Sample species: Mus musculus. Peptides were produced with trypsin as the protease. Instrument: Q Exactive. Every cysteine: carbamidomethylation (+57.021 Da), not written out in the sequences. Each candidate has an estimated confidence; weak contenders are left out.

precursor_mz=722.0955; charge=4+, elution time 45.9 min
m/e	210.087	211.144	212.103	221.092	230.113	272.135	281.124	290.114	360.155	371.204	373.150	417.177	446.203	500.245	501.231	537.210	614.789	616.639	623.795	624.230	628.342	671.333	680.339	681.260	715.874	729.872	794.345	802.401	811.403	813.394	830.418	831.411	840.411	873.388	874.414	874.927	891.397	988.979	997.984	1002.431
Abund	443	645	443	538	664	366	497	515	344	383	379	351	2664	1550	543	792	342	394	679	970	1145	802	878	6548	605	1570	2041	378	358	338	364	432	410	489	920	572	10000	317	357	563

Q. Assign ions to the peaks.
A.
  211.14 int PL
  212.10 int TQ-H2O
  221.09 int YG
  230.11 int TQ
  272.14 b2
  360.16 int PFD
  371.20 b3
  417.18 int GPFD
  446.20 y8++
  500.25 b4
  501.23 y9-H2O++
  537.21 y4
  614.79 b10-H2O++
  623.80 b10++
  628.34 b5
  671.33 b11-H2O++
  680.34 b11++
  681.26 y6
  729.87 b12++
  794.35 y7
  802.40 b13-H2O++
  811.40 b13++
  813.39 b6-NH3
  830.42 b6
  873.39 y8-H2O
  891.40 y8
  988.98 b17-H2O++
  997.98 b17++
  1002.43 y9-NH3

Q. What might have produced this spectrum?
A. RDVEKW[+15.9949]GPFDLVYGSTQPLGSSCDR
Posterior probability: 90%
Competing matches: none close